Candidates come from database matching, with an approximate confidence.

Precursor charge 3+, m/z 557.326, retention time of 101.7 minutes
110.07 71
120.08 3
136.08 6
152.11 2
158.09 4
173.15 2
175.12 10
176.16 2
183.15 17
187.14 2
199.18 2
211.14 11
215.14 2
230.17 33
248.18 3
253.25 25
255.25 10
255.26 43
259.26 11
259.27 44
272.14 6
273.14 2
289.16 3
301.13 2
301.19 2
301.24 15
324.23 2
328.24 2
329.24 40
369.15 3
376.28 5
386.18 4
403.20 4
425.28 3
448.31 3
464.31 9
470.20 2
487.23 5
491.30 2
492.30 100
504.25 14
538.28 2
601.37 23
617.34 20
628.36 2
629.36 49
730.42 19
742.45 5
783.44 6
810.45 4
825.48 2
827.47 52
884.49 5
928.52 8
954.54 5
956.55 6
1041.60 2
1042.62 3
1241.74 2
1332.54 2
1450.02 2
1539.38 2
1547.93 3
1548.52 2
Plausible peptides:
1. (tmt)-VYHLTPLLTNNR [confident, 99%]
Intensity explained: 72% | Bonds covered: 11 of 11 | Species: Mytilus galloprovincialis | Observed mass: 1668.956 Da
Ion assignments: 110.07 is Imm-H, 136.08 is Imm-Y, 158.09 is y1-NH3, 175.12 is y1, 183.15 is int. PL-CO, 187.14 is int. LT-CO, 211.14 is int. PL, 215.14 is int. LT, 230.17 is cleaved tag, 272.14 is y2-NH3, 273.14 is int. YH-CO, 289.16 is y2, 301.13 is int. YH, 301.24 is a1, 324.23 is int. PLL, 329.24 is b1, 386.18 is y3-NH3, 403.20 is y3, 425.28 is int. LTPL, 464.31 is a2, 487.23 is y4-NH3, 492.30 is b2, 504.25 is y4, 601.37 is a3, 617.34 is y5, 629.36 is b3, 730.42 is y6, 742.45 is b4, 810.45 is y7-NH3, 825.48 is b5-H2O, 827.47 is y7, 928.52 is y8, 1041.60 is y9

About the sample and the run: The analysed material came from Mytilus galloprovincialis. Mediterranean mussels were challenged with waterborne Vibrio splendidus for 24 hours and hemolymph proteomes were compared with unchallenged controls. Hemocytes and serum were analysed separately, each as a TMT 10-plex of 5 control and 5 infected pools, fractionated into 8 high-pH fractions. Experimental condition: run type: fraction series; material: hemocytes; tmt mix: 5 control and 5 Vibrio splendidus infected pools; fraction: high pH fraction 8. The sample was digested using trypsin. For these measurements the instrument was LTQ Orbitrap Elite.